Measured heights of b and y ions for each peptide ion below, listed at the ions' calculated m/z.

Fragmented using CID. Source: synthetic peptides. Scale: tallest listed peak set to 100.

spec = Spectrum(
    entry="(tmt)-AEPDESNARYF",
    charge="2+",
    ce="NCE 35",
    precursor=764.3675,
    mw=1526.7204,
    peaks=[(301.207, 14, "b1"), (329.150, 4, "y2"), (430.250, 52, "b2"), (443.706, 1, "y7++"), (485.251, 4, "y3"), (527.303, 3, "b3"), (549.746, 2, "y9++"), (556.288, 10, "y4"), (600.296, 53, "b9++"), (642.330, 98, "b4"), (670.331, 3, "y5"), (681.828, 70, "b10++"), (757.363, 20, "y6"), (771.372, 13, "b5"), (858.404, 6, "b6"), (886.405, 100, "y7"), (972.447, 8, "b7"), (1001.432, 2, "y8"), (1043.484, 9, "b8"), (1098.485, 68, "y9"), (1227.528, 12, "y10")]
)

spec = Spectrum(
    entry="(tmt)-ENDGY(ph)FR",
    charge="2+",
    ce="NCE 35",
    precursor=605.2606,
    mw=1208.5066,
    peaks=[(175.119, 2, "y1"), (322.187, 2, "y2"), (359.213, 7, "b1"), (473.256, 5, "b2"), (565.217, 100, "y3"), (588.283, 65, "b3"), (622.238, 62, "y4"), (645.304, 6, "b4"), (737.265, 4, "y5"), (851.308, 7, "y6"), (888.334, 13, "b5"), (1035.402, 10, "b6")]
)

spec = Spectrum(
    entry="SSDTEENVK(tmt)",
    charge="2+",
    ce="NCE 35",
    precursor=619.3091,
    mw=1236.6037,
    peaks=[(290.098, 1, "b3"), (359.718, 2, "y4++"), (376.276, 100, "y1"), (391.146, 5, "b4"), (424.240, 3, "y5++"), (475.344, 26, "y2"), (520.189, 8, "b5"), (532.277, 5, "y7++"), (589.387, 30, "y3"), (649.231, 11, "b6"), (718.430, 21, "y4"), (763.274, 8, "b7"), (847.472, 10, "y5"), (862.342, 32, "b8"), (948.520, 5, "y6")]
)

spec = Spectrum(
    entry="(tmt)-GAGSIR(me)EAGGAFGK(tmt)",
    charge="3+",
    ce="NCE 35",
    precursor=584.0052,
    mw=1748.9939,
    peaks=[(188.642, 7, "y1++"), (287.192, 8, "b1"), (290.686, 10, "y3++"), (326.205, 3, "y4++"), (358.229, 12, "b2"), (376.276, 37, "y1"), (393.245, 45, "b6++"), (415.250, 11, "b3"), (418.745, 3, "y7++"), (433.297, 100, "y2"), (457.766, 56, "b7++"), (483.266, 8, "y8++"), (493.285, 20, "b8++"), (502.282, 48, "b4"), (521.796, 13, "b9++"), (550.307, 44, "b10++"), (568.325, 52, "y9++"), (580.366, 36, "y3"), (615.366, 70, "b5"), (624.867, 7, "y10++"), (651.403, 47, "y4"), (659.359, 29, "b12++"), (668.383, 19, "y11++"), (687.870, 18, "b13++"), (696.893, 94, "y12++"), (708.424, 30, "y5"), (732.412, 24, "y13++"), (765.446, 64, "y6"), (785.483, 4, "b6"), (836.483, 41, "y7"), (914.526, 3, "b7"), (965.525, 25, "y8"), (1170.643, 2, "b11"), (1317.711, 2, "b12"), (1335.758, 1, "y11")]
)

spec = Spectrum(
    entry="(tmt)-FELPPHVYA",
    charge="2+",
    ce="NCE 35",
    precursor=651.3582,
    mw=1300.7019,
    peaks=[(352.187, 1, "y3"), (377.239, 1, "b1"), (398.721, 1, "y7++"), (475.768, 63, "b6++"), (489.246, 2, "y4"), (506.281, 5, "b2"), (525.303, 100, "b7++"), (586.298, 32, "y5"), (606.834, 48, "b8++"), (619.365, 21, "b3"), (683.351, 6, "y6"), (716.418, 4, "b4"), (796.435, 1, "y7"), (813.471, 2, "b5"), (950.530, 5, "b6")]
)

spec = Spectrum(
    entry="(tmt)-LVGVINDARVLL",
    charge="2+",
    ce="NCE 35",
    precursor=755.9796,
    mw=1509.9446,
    peaks=[(343.254, 18, "b1"), (344.254, 2, "y3"), (400.735, 2, "y7++"), (442.323, 11, "b2"), (499.344, 12, "b3"), (500.355, 4, "y4"), (571.393, 100, "y5"), (584.856, 18, "y11++"), (598.413, 17, "b4"), (633.890, 8, "b10++"), (686.420, 2, "y6"), (690.432, 22, "b11++"), (711.497, 13, "b5"), (800.462, 4, "y7"), (825.540, 5, "b6"), (913.547, 8, "y8"), (940.567, 97, "b7"), (1011.604, 3, "b8"), (1012.615, 4, "y9"), (1069.636, 21, "y10"), (1168.705, 18, "y11")]
)

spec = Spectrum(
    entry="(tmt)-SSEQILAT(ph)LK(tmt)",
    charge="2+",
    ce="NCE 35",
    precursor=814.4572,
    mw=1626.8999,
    peaks=[(317.202, 2, "b1"), (376.276, 24, "y1"), (404.234, 3, "b2"), (489.360, 49, "y2"), (533.277, 10, "b3"), (612.844, 1, "y8++"), (656.360, 2, "y9++"), (661.335, 12, "b4"), (670.374, 4, "y3"), (741.411, 7, "y4"), (774.419, 100, "b5"), (854.495, 6, "y5"), (887.504, 20, "b6"), (958.541, 18, "b7"), (967.579, 3, "y6"), (1095.638, 1, "y7"), (1139.555, 1, "b8"), (1252.639, 2, "b9"), (1311.712, 2, "y9")]
)

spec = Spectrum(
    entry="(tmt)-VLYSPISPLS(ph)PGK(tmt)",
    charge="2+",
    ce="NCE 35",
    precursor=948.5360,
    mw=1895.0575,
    peaks=[(329.239, 17, "b1"), (376.276, 56, "y1"), (433.297, 10, "y2"), (442.323, 29, "b2"), (454.246, 1, "y6++"), (530.350, 100, "y3"), (554.304, 6, "y8++"), (602.831, 5, "y9++"), (605.386, 43, "b3"), (646.347, 7, "y10++"), (692.418, 64, "b4"), (697.348, 7, "y4"), (727.878, 20, "y11++"), (784.420, 7, "y12++"), (789.471, 9, "b5"), (810.432, 20, "y5"), (902.555, 70, "b6"), (907.485, 64, "y6"), (989.587, 40, "b7"), (994.517, 16, "y7"), (1086.640, 8, "b8"), (1107.601, 25, "y8"), (1199.724, 13, "b9"), (1204.654, 23, "y9"), (1291.686, 8, "y10"), (1366.722, 5, "b10"), (1454.749, 9, "y11"), (1463.775, 5, "b11"), (1520.796, 19, "b12"), (1567.833, 5, "y12")]
)

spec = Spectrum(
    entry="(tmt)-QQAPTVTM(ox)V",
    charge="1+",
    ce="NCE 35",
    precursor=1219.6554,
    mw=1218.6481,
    peaks=[(358.229, 6, "b1"), (486.287, 33, "b2"), (557.324, 76, "b3"), (654.377, 3, "b4"), (663.338, 15, "y6"), (734.375, 8, "y7"), (755.425, 27, "b5"), (854.493, 100, "b6"), (862.434, 6, "y8"), (955.541, 56, "b7"), (1102.576, 26, "b8")]
)

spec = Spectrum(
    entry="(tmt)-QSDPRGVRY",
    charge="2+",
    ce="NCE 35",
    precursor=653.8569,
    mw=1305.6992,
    peaks=[(358.229, 1, "b1"), (374.217, 3, "y6++"), (445.261, 1, "b2"), (494.272, 2, "y4"), (560.288, 100, "b3"), (563.320, 15, "b8++"), (747.426, 66, "y6")]
)

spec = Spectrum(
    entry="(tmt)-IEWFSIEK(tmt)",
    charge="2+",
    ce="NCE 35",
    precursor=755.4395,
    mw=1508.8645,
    peaks=[(343.254, 37, "b1"), (376.276, 50, "y1"), (472.297, 100, "b2"), (505.318, 43, "y2"), (584.316, 2, "y7++"), (618.402, 26, "y3"), (658.376, 59, "b3"), (705.434, 84, "y4"), (805.445, 45, "b4"), (852.503, 84, "y5"), (892.477, 30, "b5"), (1005.561, 20, "b6"), (1038.582, 98, "y6"), (1134.603, 48, "b7"), (1167.625, 82, "y7")]
)